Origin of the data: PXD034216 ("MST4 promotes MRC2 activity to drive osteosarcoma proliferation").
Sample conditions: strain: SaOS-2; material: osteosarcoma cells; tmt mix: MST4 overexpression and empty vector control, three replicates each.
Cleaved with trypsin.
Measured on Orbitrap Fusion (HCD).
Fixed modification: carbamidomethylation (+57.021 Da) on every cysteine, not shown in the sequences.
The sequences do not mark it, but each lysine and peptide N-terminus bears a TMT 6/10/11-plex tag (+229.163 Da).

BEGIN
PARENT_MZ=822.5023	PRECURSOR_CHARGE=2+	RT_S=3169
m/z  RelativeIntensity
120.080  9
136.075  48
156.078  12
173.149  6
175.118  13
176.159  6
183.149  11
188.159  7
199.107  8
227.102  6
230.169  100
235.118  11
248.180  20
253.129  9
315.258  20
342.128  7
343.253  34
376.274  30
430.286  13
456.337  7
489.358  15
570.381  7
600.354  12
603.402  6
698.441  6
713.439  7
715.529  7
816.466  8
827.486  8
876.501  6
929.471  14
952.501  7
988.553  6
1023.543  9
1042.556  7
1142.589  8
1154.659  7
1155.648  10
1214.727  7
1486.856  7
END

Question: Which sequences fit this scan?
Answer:
  LSPEASDLIIK (confident, 99%)

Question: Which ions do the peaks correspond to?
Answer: [(376.274, "y1"), (489.358, "y2"), (715.529, "y4"), (1214.727, "y9"), (343.253, "b1"), (430.286, "b2"), (929.471, "b7"), (1042.556, "b8"), (1155.648, "b9"), (315.258, "a1"), (230.169, "cleaved tag")]

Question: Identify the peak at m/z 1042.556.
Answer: Peak m/z 1042.556 -> b8: the first 8 residues (LSPEASDL), charge 1+.